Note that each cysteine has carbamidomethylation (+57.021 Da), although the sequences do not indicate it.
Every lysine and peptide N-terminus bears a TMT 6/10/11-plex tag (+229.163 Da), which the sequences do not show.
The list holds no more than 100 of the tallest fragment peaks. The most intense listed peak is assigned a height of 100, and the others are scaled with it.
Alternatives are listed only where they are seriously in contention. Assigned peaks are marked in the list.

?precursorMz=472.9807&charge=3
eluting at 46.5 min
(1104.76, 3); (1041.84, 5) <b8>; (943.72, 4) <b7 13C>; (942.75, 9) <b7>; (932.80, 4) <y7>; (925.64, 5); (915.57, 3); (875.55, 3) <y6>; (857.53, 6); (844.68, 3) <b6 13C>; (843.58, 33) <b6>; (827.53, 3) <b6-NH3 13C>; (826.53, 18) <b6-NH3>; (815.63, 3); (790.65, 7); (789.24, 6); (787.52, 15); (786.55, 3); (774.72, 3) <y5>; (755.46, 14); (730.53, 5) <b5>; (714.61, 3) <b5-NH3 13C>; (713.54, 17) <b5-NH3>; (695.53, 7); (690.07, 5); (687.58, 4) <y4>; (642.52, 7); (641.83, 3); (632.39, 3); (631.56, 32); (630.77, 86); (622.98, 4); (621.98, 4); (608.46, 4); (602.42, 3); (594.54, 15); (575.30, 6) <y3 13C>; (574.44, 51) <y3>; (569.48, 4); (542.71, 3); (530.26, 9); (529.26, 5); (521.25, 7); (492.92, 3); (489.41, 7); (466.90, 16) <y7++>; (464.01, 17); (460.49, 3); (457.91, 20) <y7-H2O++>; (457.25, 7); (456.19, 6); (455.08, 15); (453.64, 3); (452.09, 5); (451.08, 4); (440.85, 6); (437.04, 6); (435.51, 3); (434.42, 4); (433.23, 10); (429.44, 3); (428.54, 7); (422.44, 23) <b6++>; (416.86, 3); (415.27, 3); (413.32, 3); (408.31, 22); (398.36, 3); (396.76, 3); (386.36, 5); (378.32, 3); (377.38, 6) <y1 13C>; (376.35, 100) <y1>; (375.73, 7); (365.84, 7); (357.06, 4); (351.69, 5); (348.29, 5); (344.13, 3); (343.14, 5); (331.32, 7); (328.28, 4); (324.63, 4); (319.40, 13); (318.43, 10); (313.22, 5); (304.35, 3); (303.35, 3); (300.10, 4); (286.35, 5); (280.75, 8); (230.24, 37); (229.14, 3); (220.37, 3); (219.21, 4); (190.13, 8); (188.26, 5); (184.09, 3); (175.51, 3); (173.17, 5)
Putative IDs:
  VRGTSLVVK: firm, 98%
PTMs: only the fixed ones
Formula: C58[13C]8H119N15[15N]2O16
Error: -1.9 ppm
Explained intensity: 36%
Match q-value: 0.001
Neutral mass: 1415.920 Da

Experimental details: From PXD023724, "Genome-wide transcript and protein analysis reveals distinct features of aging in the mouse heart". The sample analysed here came from Mus musculus. Sample conditions: strain: Diversity Outbred; material: heart; mixed in run: 10 mice of ages 6, 12 and 18 months, both sexes. Protease used: trypsin. Instrument: Orbitrap Fusion (fragmentation by CID). MS2 resolution: low (0.5 m/z tolerance).